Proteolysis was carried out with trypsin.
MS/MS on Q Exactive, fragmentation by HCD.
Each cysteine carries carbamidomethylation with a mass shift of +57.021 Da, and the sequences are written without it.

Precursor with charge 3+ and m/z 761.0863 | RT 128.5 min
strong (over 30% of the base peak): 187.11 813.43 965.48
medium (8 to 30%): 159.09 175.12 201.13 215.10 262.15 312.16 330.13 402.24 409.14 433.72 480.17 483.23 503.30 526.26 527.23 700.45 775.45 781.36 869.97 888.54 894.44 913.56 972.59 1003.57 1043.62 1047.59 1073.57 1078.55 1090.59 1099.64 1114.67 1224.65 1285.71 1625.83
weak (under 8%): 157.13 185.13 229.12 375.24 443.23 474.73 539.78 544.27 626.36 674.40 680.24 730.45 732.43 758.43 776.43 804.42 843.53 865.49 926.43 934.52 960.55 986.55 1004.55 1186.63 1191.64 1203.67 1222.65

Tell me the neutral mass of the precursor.
Evaluating 3 × (m/z − 1.00728) gives 2280.237 Da.

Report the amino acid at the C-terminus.
Arginine (R)

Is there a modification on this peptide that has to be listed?
Yes, the peptide carries carbamylation on K17.

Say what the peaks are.
175.12 → y1+
262.15 → y2+
375.24 → y3+
503.30 → y4+
674.40 → y5+
775.45 → y6+
888.54 → y7+
1003.57 → y8+
1090.59 → y9+
1203.67 → y10+
781.36 → b8+
894.44 → b9+
965.48 → b10+
483.23 → b10++
1078.55 → b11+
539.78 → b11++
1191.64 → b12+
804.42 → b16++
758.43 → y6-NH3+
986.55 → y8-NH3+
1073.57 → y9-NH3+
1186.63 → y10-NH3+
474.73 → b10-NH3++

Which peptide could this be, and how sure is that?
NGGLGHMNIALLSDLTK(+43.01)QISR - strong

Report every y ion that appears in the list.
y1, y2, y3, y4, y5, y6, y7, y8, y9 and y10.

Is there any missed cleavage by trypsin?
It has none.

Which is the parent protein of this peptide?
Thioredoxin-dependent peroxide reductase, mitochondrial (PRDX3, P30048), residues 150 to 170.

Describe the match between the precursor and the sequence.
That is an error of +15.9 ppm, since the calculated m/z is 761.0742.